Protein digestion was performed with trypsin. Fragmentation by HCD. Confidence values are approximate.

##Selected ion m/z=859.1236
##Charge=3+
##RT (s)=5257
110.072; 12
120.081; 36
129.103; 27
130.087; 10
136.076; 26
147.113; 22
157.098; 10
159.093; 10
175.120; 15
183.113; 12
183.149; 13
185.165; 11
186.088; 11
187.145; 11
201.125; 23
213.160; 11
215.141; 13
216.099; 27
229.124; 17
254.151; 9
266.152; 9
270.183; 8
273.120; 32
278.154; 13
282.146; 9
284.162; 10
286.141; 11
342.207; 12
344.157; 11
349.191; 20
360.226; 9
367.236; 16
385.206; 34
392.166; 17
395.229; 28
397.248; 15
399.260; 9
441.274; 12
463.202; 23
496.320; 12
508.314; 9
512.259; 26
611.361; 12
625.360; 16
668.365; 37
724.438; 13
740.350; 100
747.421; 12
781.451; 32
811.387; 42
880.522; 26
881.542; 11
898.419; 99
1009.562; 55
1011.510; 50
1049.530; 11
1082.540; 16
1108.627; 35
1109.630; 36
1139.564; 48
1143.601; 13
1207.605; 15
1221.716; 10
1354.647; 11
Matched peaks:
y1: 147.113
y2: 278.154
y3: 349.191
y4: 512.259
y6: 740.350
y7: 811.387
y8: 898.419
y9: 1011.510
y10: 1082.540
y11: 1139.564
y13: 1354.647
b2: 157.098
b3: 270.183
b4: 385.206
b7: 668.365
b8: 781.451
b9: 880.522
b10: 1009.562
b11: 1108.627
b12: 1221.716
y1-NH3: 130.087
a2: 129.103
int IS-H2O: 183.113
int VL-CO: 185.165
int QG: 186.088
int IS: 201.125
int VL: 213.160
int SQ: 216.099
int PSV-H2O: 266.152
int SQG: 273.120
int PSV: 284.162
int GLD: 286.141
int LVE: 342.207
int SQGA: 344.157
int PMY: 392.166
int PSVL: 397.248
int SVLV: 399.260
int VLVE: 441.274
int APMY: 463.202
int PSVLVE: 625.360
imm. Y: 136.076
b11 iso1: 1109.630
Matches:
- VGLDPSVLVEVISQGAISAPMYAMK - very high, 99%
Modified residues: none | Molecular formula: C115H191N27O35S2 | Theoretical neutral mass: 2574.3437 Da | Error: +2.0 ppm